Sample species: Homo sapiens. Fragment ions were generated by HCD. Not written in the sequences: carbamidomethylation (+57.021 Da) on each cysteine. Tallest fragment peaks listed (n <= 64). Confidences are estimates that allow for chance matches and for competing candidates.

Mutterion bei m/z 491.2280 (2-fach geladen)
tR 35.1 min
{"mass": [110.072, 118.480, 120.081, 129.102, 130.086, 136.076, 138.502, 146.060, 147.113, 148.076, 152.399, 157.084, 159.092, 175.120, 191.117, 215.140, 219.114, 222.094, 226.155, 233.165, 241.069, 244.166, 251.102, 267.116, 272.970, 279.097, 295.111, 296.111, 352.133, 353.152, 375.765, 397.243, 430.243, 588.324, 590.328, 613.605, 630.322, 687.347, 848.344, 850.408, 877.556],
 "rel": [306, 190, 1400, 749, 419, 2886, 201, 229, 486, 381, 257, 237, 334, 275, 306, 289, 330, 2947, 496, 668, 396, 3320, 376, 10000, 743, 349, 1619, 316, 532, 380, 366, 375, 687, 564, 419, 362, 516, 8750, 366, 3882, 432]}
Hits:
- MYGAEWPK (very strong, 99%)
Chemical formula: C46H64N10O12S | Theoretical neutral mass: 980.4426 Da | Error: -1.2 ppm | Bond coverage: 6 of 7 | Protein: Glycolipid transfer protein (GLTP, Q9NZD2) | Residues: 80-87 | Measured neutral mass: 980.441 Da | Stretches of unproven order: A4-E5
Labelled peaks: y1 at 147.113, y2 at 244.166, y3 at 430.243, y5 at 630.322, y6 at 687.347, y7 at 850.408, b2 at 295.111, b3 at 352.133, y1-H2O at 129.102, y1-NH3 at 130.086, y2-H2O at 226.155, a2 at 267.116, imm Y at 136.076, imm W at 159.092